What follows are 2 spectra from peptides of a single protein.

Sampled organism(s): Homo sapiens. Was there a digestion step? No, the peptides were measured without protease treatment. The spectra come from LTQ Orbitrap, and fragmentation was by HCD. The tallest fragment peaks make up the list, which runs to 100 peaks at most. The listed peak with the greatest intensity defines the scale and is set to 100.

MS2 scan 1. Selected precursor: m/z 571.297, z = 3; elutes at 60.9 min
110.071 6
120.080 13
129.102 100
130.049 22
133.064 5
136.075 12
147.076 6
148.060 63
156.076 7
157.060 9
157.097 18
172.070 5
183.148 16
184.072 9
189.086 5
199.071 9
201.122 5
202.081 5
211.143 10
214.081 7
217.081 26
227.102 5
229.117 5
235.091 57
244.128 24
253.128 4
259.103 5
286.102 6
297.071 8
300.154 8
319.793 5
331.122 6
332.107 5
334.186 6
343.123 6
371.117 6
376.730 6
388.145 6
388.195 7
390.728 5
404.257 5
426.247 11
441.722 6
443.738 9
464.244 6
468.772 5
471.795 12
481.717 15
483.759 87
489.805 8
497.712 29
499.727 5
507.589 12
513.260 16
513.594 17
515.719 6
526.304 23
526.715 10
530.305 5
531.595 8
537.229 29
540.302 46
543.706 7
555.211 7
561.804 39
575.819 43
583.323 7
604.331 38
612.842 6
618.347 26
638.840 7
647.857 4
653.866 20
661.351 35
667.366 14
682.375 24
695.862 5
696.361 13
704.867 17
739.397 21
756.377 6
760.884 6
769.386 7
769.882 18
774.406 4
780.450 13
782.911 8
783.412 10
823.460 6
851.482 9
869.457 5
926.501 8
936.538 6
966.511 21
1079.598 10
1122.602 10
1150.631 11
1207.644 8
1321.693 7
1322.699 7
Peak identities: [(110.07, "imm H"), (129.10, "a2+"), (130.05, "y1-H2O+"), (136.08, "imm Y"), (148.06, "y1+"), (157.10, "b2+"), (217.08, "y2-H2O+"), (235.09, "y2+"), (259.10, "int. GNS"), (300.15, "int. IAD"), (331.12, "y3-H2O+"), (332.11, "y3-NH3+"), (388.15, "y4-H2O+"), (468.77, "b8++"), (530.31, "int. PLYR"), (561.80, "b10++"), (618.35, "b11++"), (653.87, "b12++"), (667.37, "int. PLYRH"), (682.38, "b13++"), (739.40, "b14++"), (769.39, "y14-H2O++"), (769.88, "y14-NH3++"), (774.41, "b15-NH3++"), (780.45, "int. PLYRHI"), (782.91, "b15++"), (783.41, "b15++ isotope"), (823.46, "b7+"), (936.54, "b8+"), (1122.60, "b10+")]
Likeliest peptide: GVPLYRHIADLAGNSE [high, 99%]

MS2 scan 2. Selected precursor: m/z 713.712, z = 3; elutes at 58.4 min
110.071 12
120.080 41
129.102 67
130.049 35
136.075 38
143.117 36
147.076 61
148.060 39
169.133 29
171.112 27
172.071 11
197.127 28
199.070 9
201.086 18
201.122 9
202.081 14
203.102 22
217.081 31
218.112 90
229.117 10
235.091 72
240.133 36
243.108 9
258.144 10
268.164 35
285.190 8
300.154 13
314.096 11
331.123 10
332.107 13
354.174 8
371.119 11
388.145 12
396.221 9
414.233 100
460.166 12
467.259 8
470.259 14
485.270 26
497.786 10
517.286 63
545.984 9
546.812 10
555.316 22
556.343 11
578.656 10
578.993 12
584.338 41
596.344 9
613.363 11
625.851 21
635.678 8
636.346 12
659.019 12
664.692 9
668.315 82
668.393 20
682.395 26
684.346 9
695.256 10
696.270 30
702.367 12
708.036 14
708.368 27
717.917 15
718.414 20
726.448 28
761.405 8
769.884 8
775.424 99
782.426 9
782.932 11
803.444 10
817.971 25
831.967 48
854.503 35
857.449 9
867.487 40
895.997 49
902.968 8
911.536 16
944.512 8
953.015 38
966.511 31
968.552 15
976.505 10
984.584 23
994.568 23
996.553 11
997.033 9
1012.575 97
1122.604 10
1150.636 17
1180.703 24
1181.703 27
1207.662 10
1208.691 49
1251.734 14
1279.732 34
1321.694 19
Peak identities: [(110.07, "imm H"), (130.05, "y1-H2O+"), (136.08, "imm Y"), (143.12, "a2+"), (148.06, "y1+"), (171.11, "b2+"), (217.08, "y2-H2O+"), (235.09, "y2+"), (243.11, "int. AGN"), (285.19, "int. KGV"), (300.15, "b3+"), (331.12, "y3-H2O+"), (332.11, "y3-NH3+"), (388.15, "y4-H2O+"), (460.17, "y5-NH3+"), (467.26, "b5-H2O+"), (485.27, "b5+"), (556.34, "a6+"), (584.34, "b6+"), (625.85, "b11++"), (682.40, "b12++"), (708.04, "precursor-NH3+++"), (708.37, "precursor-NH3+++ isotope"), (717.92, "b13++"), (718.41, "b13++ isotope"), (769.88, "y14-NH3++"), (775.42, "b14++"), (831.97, "b15++"), (867.49, "b16++"), (896.00, "b17++"), (944.51, "b18-NH3++"), (953.02, "b18++")]
Likeliest peptide: AVEKGVPLYRHIADLAGNSE [high, 99%]
Probable co-eluting peptide: ETRILLQGTPVAQ (2+), giving y1+ 147.08, y2+ 218.11, y4+ 414.23, b5+ 613.36, b6+ 726.45, b7+ 854.50, b9+ 1012.58, b11+ 1208.69, b12+ 1279.73

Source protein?
Alpha-enolase (ENO1, P06733).

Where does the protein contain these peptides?
AVEKGVPLYRHIADLAGNSE (123-142), GVPLYRHIADLAGNSE (127-142).

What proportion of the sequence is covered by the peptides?
Coverage = 20/434 residues = 5%.